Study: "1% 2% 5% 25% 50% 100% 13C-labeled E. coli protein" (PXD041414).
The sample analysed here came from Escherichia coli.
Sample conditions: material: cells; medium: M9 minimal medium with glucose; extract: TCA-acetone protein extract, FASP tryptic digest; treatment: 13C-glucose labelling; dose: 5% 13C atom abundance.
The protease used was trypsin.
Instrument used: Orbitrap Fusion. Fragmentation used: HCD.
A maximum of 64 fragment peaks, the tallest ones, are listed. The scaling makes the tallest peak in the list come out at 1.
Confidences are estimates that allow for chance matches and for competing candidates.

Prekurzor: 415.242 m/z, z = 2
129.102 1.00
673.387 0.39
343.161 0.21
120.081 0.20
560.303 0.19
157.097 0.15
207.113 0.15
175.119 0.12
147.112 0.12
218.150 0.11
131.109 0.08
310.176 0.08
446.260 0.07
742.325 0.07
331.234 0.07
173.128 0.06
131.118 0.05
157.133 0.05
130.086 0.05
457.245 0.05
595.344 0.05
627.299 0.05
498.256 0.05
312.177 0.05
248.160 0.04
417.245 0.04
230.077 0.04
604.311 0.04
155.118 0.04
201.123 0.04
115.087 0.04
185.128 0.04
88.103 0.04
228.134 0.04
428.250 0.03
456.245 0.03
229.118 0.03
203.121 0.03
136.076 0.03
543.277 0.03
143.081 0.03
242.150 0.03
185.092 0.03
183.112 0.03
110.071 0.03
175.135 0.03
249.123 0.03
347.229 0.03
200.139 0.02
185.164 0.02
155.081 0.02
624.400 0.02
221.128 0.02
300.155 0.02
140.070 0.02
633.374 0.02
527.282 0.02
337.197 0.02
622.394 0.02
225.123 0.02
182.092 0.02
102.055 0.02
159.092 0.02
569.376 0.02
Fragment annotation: 147.11 (y1 +K) | 218.15 (y2 +A) | 331.23 (y3 +L) | 446.26 (y4 +D) | 560.30 (y5 +N) | 673.39 (y6 +L) | 337.20 (y6^2+) | 157.10 (b2 +GV) | 130.09 (y1-17) | 200.14 (y2-18) | 201.12 (y2-17) | 428.25 (y4-18) | 543.28 (y5-17) | 129.10 (a2) | 157.13 (int. LA-28) | 185.13 (int. LA) | 228.13 (int. LN) | 229.12 (int. DL) | 230.08 (int. ND) | 300.16 (int. DLA) | 343.16 (int. LND) | 456.25 (int. LNDL)
Best match: GVLNDLAK (confidence 98%)
Mods: none | Formula: C36H64N10O12 | Bond coverage: 6 of 7 | From protein: Chaperone protein ClpB (clpB, P63285) | Neutral mass: 828.469 Da | Order not fixed by the main ion series: G1-V2